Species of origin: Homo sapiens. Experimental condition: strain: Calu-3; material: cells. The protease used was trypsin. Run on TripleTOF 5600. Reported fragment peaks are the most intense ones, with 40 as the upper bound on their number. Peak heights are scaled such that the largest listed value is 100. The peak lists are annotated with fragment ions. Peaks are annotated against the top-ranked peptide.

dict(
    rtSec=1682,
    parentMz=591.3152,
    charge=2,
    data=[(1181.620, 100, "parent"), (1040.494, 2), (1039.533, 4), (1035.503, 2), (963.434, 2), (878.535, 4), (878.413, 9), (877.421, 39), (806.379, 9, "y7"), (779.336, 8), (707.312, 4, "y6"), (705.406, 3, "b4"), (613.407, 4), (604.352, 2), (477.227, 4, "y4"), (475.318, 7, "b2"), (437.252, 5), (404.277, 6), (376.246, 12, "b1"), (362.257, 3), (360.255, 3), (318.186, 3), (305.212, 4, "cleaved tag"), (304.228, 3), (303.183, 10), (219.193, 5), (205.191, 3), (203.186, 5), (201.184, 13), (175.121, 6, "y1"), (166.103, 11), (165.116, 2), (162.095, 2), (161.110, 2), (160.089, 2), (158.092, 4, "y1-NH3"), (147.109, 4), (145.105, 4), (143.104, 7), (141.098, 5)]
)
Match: [iTRAQ8plex]-AVTEMNGR, probability 90%
Mods: an iTRAQ 8-plex tag on the N-terminus; Theoretical neutral mass: 1180.6177 Da; Explained intensity: 46%; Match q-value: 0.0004; Residues the ladder does not order: T3-E4, M5-G7